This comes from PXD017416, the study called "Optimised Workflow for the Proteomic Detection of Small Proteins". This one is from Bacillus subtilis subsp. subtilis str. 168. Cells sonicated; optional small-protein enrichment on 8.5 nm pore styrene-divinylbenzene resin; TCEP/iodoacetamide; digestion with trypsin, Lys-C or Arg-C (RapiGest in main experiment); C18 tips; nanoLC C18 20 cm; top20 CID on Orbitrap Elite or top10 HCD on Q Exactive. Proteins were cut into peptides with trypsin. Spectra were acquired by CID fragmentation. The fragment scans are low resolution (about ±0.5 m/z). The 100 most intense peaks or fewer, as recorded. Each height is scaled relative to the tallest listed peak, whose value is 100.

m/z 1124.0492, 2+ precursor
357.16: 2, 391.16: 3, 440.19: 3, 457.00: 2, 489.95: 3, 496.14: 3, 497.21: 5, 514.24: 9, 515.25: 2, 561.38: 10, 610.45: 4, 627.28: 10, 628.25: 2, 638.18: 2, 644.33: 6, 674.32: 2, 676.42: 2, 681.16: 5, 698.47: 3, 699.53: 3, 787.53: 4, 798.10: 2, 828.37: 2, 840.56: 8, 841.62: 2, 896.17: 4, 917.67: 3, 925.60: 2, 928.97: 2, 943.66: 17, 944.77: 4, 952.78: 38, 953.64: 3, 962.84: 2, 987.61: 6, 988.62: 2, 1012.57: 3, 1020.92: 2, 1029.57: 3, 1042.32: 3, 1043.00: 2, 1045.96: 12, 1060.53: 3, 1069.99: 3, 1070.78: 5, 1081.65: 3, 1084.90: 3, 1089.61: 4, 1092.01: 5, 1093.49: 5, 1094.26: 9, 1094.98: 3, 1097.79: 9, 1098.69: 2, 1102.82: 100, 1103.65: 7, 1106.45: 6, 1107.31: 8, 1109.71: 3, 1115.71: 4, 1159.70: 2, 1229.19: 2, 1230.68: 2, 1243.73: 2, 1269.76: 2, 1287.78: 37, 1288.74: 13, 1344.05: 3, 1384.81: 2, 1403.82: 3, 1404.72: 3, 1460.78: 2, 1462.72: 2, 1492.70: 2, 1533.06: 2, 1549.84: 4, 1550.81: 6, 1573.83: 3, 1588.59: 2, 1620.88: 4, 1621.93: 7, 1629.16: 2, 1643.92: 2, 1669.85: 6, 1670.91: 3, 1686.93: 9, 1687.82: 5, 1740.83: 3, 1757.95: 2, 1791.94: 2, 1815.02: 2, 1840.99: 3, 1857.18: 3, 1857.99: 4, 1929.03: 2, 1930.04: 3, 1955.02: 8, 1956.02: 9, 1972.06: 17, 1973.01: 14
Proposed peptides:
1. (carb)-NADLGLAFDGDGDRLIAVDEK (35%)
2. (carb)-NADIGLAFDGDGDRLIAVDEK (35%)
Observed mass: 2246.084 Da
Fragment matches for the first candidate: y3 = 391.16, b4-NH3 = 440.19, b5-NH3 = 497.21, b5 = 514.24, b5 13C = 515.25, y5 = 561.38, b6-NH3 = 610.45, b6 = 627.28, b6 13C = 628.25, y6 = 674.32, b7 = 698.47, y7 = 787.53, y17^2 = 896.17, y8-H2O = 925.60, y8 = 943.66, y8 13C = 944.77, y18^2 = 952.78, y20^2 = 1045.96, y10-H2O = 1097.79, y11 = 1230.68, y12-H2O = 1269.76, y12 = 1287.78, y12 13C = 1288.74, y13-H2O = 1384.81, b14 = 1460.78, y14 = 1549.84, b15 = 1573.83, y15 = 1620.88, b16-NH3 = 1669.85, b16-NH3 13C = 1670.91, b16 = 1686.93, b16 13C = 1687.82, b17-NH3 = 1740.83, b17 = 1757.95, b19-NH3 = 1955.02, b19-NH3 13C = 1956.02, b19 = 1972.06, b19 13C = 1973.01